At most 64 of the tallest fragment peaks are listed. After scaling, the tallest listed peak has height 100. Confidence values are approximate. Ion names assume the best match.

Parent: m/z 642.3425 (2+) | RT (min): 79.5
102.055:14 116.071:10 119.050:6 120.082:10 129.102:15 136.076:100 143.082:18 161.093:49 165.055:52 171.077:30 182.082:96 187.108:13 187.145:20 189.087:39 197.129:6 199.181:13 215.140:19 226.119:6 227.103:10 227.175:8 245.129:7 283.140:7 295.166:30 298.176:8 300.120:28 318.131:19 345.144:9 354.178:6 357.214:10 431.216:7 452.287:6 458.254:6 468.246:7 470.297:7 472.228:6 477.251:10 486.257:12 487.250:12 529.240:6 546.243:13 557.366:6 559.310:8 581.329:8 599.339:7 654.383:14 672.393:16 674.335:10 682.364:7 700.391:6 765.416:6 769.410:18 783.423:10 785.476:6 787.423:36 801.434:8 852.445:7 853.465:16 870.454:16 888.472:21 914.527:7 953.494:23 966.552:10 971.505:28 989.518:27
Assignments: 182.082 = y1 +Y | 295.166 = y2 +L | 853.465 = y7 | 966.552 = y8 +L | 189.087 = b2 +TS | 318.131 = b3 +E | 431.216 = b4 +L | 546.243 = b5 +D | 674.335 = b6 +K | 787.423 = b7 +L | 888.472 = b8 +T | 989.518 = b9 +T | 171.077 = b2-H2O | 300.120 = b3-H2O | 769.410 = b7-H2O | 870.454 = b8-H2O | 971.505 = b9-H2O | 486.257 = b9-H2O^2+ | 161.093 = a2 | 187.145 = int(LT-CO) | 197.129 = int(LT-H2O) | 215.140 = int(LT) | 357.214 = int(LDK) | 470.297 = int(LDKL) | 102.055 = immonium E | 136.076 = immonium Y
Match: TSELDKLTTLY
Assignment confidence: firm
PTMs: none; Chemical formula: C57H94N12O21; Theoretical neutral mass: 1282.6656 Da; Intensity explained: 64%; Precursor neutral mass: 1282.670 Da

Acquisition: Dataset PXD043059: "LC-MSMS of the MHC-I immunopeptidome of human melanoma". The material is from Homo sapiens. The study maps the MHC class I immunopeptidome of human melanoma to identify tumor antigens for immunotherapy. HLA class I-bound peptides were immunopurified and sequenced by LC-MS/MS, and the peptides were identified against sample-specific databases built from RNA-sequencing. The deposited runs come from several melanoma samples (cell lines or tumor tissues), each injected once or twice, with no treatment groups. The workflow contained no protease digestion step. Acquisition was done on orbitrap.